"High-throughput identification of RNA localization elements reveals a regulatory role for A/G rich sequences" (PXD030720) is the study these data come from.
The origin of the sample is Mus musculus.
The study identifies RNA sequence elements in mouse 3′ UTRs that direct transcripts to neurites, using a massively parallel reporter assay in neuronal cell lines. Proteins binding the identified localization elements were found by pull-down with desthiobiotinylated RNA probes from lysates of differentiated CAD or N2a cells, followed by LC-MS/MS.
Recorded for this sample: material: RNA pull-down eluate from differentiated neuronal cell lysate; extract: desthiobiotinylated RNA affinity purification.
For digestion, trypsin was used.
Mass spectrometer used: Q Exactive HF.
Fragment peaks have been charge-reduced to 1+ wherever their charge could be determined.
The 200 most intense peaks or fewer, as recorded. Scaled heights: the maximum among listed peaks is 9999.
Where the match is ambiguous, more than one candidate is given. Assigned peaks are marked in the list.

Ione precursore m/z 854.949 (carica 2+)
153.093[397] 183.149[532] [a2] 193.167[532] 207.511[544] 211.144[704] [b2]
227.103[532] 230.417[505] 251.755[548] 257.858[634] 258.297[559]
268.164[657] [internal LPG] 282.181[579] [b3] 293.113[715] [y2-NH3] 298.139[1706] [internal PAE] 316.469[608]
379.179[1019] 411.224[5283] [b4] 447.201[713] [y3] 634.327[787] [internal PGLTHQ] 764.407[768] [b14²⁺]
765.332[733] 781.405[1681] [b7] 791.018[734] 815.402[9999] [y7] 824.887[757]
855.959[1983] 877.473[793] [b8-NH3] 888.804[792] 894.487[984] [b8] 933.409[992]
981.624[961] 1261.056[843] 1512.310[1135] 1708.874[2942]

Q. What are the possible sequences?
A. LPAELQELPGLTHQY
Chance of being right: 99%

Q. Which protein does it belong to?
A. DNA repair nuclease/redox regulator APEX1 (Apex1, P28352), residues 103 to 117.

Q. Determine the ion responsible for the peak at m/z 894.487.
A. m/z 894.487 is due to b8, that is, the first 8 residues (LPAELQEL), charge 1+.

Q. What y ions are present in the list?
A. y3 and y7.